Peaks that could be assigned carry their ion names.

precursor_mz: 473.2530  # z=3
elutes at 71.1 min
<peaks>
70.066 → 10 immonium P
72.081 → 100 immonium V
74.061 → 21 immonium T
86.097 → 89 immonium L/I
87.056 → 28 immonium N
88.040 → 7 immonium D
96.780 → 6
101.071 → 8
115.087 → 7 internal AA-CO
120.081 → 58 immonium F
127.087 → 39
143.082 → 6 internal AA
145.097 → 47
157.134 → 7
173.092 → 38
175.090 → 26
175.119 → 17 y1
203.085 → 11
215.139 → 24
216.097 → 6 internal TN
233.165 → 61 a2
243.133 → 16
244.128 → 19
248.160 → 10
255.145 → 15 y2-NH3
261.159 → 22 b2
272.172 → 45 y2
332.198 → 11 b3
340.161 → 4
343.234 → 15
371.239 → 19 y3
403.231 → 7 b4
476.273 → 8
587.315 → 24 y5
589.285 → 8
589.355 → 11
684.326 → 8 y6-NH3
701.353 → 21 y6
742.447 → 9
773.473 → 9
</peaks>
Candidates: {"FIAATNVNDTVPR": "secure, 99%"}
PTMs: none; Chemical formula: C62H100N18O20; Calculated mass: 1416.7361 Da; Intensity explained: 65%; Bond coverage: 8 of 12; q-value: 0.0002; Order not shown by the fragments: F1-I2, T5-V7, D9-T10
Probably co-isolated: TAAILLDTK, 2+, precursor 473.28. Ions: b2 173.092, b3 244.128, y2 248.160, y4 476.273, y5 589.355, y7 773.473

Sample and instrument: The study covers Escherichia coli and Bacillus subtilis subsp. subtilis 6051-HGW. Experimental condition: strain: K12; material: cells; medium: M9 minimal medium with glucose; treatment: glucose-2-13C labeling; dose: 0% 13C2 glucose (natural abundance). Protein digestion was performed with trypsin. Fragment spectra were generated by HCD and measured on Q Exactive Plus.